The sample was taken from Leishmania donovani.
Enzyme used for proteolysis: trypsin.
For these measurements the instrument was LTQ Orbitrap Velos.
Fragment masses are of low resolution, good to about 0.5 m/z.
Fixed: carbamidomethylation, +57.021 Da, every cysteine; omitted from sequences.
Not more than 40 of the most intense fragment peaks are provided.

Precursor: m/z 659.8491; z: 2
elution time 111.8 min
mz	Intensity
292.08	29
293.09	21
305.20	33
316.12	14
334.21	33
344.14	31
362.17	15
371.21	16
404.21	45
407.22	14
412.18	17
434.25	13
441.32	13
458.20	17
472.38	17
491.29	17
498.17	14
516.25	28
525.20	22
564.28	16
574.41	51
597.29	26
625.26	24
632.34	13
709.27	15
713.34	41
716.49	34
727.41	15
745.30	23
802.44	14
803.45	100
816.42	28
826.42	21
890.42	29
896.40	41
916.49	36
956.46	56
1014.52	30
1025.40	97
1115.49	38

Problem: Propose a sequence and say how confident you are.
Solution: DDATLSAAGLVTGK [0.99]

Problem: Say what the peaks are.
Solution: {"803.45": "y9+", "574.41": "y6+", "404.21": "y4+", "1115.49": "b12+", "916.49": "y10+", "716.49": "y8+", "305.20": "y3+", "1014.52": "b11+", "516.25": "b5+", "745.30": "b8+", "727.41": "b8-H2O+", "802.44": "b9+", "498.17": "b5-H2O+"}

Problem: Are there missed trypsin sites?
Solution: None present.

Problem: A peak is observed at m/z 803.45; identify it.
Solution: The peak at m/z 803.45 is y9+: the last 9 residues (SAAGLVTGK), charge 1+.

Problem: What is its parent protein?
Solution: Ubiquitin carboxyl-terminal hydrolase (CGC21_12255, A0A3S7X418), residues 53 to 66 (not unique: other genes encoding it, 1).